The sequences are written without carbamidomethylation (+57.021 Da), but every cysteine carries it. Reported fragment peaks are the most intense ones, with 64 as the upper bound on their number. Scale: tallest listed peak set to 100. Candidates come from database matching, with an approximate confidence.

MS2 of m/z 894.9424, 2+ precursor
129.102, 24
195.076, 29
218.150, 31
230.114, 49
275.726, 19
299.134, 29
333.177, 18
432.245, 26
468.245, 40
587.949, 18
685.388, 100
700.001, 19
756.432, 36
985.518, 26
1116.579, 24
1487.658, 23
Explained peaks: 218.15 is y2 +AK | 333.18 is y3 +D | 432.25 is y4 +V | 685.39 is y7 +PGV | 756.43 is y8 +A | 1116.58 is y11 +MTQ | 230.11 is b2 +TQ | 129.10 is y1-H2O | 299.13 is b3-H2O | 468.25 is int(PGVVD)
Putative peptide: TQSAADVMTQAPGVVDAK [fairly high, 90%]
Mods: none | Chemical formula: C74H125N21O28S | Error: -1.2 ppm | Share of listed intensity explained: 74% | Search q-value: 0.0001 | Precursor neutral mass: 1787.870 Da | Residues whose order the peaks leave open: T1-Q2, S3-V7, M8-Q10, P12-V14, A17-K18

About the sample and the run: The proteins had been digested by trypsin. The instrument in this experiment was Q Exactive; ions were fragmented by HCD.